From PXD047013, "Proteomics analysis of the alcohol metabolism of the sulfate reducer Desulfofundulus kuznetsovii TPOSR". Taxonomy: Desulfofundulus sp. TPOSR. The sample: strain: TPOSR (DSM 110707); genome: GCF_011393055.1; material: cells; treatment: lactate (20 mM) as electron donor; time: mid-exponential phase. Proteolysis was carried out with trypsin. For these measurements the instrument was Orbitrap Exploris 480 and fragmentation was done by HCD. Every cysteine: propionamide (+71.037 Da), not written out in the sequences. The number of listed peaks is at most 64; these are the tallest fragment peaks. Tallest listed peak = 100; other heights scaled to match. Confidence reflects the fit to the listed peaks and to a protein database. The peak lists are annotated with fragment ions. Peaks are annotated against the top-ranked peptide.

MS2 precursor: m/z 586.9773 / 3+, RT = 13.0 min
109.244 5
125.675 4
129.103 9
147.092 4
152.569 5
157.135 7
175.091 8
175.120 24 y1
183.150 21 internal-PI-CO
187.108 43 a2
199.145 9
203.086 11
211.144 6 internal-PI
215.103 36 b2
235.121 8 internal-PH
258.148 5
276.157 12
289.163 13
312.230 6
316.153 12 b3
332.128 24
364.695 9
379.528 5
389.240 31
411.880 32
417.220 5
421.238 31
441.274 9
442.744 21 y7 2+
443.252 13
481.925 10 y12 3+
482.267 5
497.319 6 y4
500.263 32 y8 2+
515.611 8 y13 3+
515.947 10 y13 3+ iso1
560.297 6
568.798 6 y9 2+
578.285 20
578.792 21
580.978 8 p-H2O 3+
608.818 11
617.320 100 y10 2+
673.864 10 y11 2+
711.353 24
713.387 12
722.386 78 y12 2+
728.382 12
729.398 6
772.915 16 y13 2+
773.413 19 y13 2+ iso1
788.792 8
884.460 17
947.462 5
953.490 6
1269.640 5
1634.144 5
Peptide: DVTPIPHN[+0.9840]GCRPPKR (0.98)
Molecular formula: C75H123N25O22S
Monoisotopic mass: 1757.8995 Da
Mass error: +6.0 ppm
Bonds covered: 9 of 14
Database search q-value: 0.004
Measured neutral mass: 1757.910 Da
Stretches of unproven order: D1-V2, G9-R11, P12-K14